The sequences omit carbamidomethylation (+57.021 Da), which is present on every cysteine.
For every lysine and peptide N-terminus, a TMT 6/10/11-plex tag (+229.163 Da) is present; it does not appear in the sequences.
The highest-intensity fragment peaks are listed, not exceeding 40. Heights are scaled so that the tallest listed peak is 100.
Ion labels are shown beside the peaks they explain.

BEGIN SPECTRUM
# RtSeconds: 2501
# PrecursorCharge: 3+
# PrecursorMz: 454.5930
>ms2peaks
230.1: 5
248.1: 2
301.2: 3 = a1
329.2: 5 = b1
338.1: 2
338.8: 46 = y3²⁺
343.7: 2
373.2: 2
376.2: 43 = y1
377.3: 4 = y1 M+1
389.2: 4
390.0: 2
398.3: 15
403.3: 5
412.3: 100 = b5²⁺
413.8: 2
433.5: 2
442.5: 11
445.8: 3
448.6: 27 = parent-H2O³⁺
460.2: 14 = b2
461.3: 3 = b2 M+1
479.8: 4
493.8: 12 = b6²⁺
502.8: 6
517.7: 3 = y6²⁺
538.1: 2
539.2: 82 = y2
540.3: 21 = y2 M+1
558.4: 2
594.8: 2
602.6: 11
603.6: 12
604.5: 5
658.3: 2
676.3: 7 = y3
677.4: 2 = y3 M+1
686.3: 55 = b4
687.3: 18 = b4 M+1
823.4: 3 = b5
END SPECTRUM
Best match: VMPEHYK
Estimated probability: 0.99
Mods: only the fixed ones
Molecular formula: C57[13C]8H102N12[15N]2O15S
Monoisotopic mass: 1360.7579 Da
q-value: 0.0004
Precursor neutral mass: 1360.757 Da
Peptide ends: one end was not made by the enzyme
Order not fixed by the main ion series: P3-E4

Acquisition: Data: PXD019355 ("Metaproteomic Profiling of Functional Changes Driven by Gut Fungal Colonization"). Taxonomy: Mus musculus. Conditions of this sample: material: jejunal tissue. Digestion: trypsin. Recorded with CID fragmentation (instrument: Orbitrap Fusion Lumos). Fragment masses are of low resolution, good to about 0.5 m/z.